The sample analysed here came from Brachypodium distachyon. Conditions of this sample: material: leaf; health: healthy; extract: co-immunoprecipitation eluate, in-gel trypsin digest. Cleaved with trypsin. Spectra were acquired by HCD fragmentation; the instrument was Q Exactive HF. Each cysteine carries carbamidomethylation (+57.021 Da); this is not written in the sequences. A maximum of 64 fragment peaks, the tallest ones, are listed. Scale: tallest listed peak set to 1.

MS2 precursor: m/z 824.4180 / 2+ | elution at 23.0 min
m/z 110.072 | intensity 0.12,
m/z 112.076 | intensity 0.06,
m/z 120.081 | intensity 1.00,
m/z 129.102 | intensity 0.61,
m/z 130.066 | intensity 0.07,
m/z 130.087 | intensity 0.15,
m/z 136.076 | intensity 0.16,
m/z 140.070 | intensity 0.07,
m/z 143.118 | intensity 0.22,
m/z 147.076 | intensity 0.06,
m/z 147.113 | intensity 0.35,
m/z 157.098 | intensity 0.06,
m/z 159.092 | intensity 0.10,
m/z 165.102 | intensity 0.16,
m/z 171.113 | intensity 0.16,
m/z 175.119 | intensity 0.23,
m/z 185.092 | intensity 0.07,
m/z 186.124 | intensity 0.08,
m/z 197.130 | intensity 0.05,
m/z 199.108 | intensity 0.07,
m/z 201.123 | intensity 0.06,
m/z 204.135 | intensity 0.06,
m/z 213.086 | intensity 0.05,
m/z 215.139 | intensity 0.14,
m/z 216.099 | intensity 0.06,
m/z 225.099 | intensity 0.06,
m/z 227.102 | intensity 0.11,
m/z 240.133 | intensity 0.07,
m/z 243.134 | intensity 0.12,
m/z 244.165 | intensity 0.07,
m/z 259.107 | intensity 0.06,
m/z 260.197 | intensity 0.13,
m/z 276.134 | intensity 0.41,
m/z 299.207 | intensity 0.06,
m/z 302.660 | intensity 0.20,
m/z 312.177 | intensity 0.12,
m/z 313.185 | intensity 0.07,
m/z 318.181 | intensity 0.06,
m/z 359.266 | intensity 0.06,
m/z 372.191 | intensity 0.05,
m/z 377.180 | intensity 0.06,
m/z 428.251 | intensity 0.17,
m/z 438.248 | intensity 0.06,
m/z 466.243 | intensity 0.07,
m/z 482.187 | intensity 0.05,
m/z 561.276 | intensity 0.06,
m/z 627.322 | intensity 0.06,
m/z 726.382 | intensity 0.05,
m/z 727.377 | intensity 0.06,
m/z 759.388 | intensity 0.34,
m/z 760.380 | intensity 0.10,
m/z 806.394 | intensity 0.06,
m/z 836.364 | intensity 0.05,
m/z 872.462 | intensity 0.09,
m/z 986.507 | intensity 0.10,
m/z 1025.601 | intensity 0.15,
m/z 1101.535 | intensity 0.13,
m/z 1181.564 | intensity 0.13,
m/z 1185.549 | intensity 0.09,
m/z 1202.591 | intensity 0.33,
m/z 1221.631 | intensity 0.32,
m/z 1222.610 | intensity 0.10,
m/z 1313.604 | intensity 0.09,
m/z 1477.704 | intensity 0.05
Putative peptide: GIFQTDNISD[-18.0106]ESVIK - very low, 25%; else GIFQTDNIS[-18.0106]DESVIK - very low, 25%; else GIFQTDNISDES[-18.0106]VIK - very low, 25%; else GIFQTDNISDE[-18.0106]SVIK - very low, 10%
Same sequence; the site is what is uncertain.
Species: Brachypodium distachyon; Neutral mass: 1646.821 Da
Labelled peaks under the best match:
m/z 110.072 | intensity 0.12 | ion n/a,
m/z 112.076 | intensity 0.06 | ion n/a,
m/z 120.081 | intensity 1.00 | ion immonium F,
m/z 129.102 | intensity 0.61 | ion y1-H2O,
m/z 130.066 | intensity 0.07 | ion n/a,
m/z 130.087 | intensity 0.15 | ion y1-NH3,
m/z 136.076 | intensity 0.16 | ion n/a,
m/z 140.070 | intensity 0.07 | ion n/a,
m/z 143.118 | intensity 0.22 | ion a2,
m/z 147.076 | intensity 0.06 | ion n/a,
m/z 147.113 | intensity 0.35 | ion y1,
m/z 157.098 | intensity 0.06 | ion n/a,
m/z 159.092 | intensity 0.10 | ion n/a,
m/z 165.102 | intensity 0.16 | ion n/a,
m/z 171.113 | intensity 0.16 | ion b2,
m/z 175.119 | intensity 0.23 | ion n/a,
m/z 185.092 | intensity 0.07 | ion n/a,
m/z 186.124 | intensity 0.08 | ion n/a,
m/z 197.130 | intensity 0.05 | ion n/a,
m/z 199.108 | intensity 0.07 | ion n/a,
m/z 201.123 | intensity 0.06 | ion n/a,
m/z 204.135 | intensity 0.06 | ion n/a,
m/z 213.086 | intensity 0.05 | ion n/a,
m/z 215.139 | intensity 0.14 | ion n/a,
m/z 216.099 | intensity 0.06 | ion n/a,
m/z 225.099 | intensity 0.06 | ion n/a,
m/z 227.102 | intensity 0.11 | ion n/a,
m/z 240.133 | intensity 0.07 | ion n/a,
m/z 243.134 | intensity 0.12 | ion n/a,
m/z 244.165 | intensity 0.07 | ion n/a,
m/z 259.107 | intensity 0.06 | ion n/a,
m/z 260.197 | intensity 0.13 | ion y2,
m/z 276.134 | intensity 0.41 | ion n/a,
m/z 299.207 | intensity 0.06 | ion n/a,
m/z 302.660 | intensity 0.20 | ion n/a,
m/z 312.177 | intensity 0.12 | ion n/a,
m/z 313.185 | intensity 0.07 | ion n/a,
m/z 318.181 | intensity 0.06 | ion b3,
m/z 359.266 | intensity 0.06 | ion y3,
m/z 372.191 | intensity 0.05 | ion n/a,
m/z 377.180 | intensity 0.06 | ion int FQT,
m/z 428.251 | intensity 0.17 | ion n/a,
m/z 438.248 | intensity 0.06 | ion n/a,
m/z 466.243 | intensity 0.07 | ion n/a,
m/z 482.187 | intensity 0.05 | ion n/a,
m/z 561.276 | intensity 0.06 | ion n/a,
m/z 627.322 | intensity 0.06 | ion n/a,
m/z 726.382 | intensity 0.05 | ion n/a,
m/z 727.377 | intensity 0.06 | ion n/a,
m/z 759.388 | intensity 0.34 | ion y7,
m/z 760.380 | intensity 0.10 | ion n/a,
m/z 806.394 | intensity 0.06 | ion n/a,
m/z 836.364 | intensity 0.05 | ion n/a,
m/z 872.462 | intensity 0.09 | ion y8,
m/z 986.507 | intensity 0.10 | ion y9,
m/z 1025.601 | intensity 0.15 | ion n/a,
m/z 1101.535 | intensity 0.13 | ion y10,
m/z 1181.564 | intensity 0.13 | ion n/a,
m/z 1185.549 | intensity 0.09 | ion y11-NH3,
m/z 1202.591 | intensity 0.33 | ion y11,
m/z 1221.631 | intensity 0.32 | ion n/a,
m/z 1222.610 | intensity 0.10 | ion n/a,
m/z 1313.604 | intensity 0.09 | ion y12-NH3,
m/z 1477.704 | intensity 0.05 | ion y13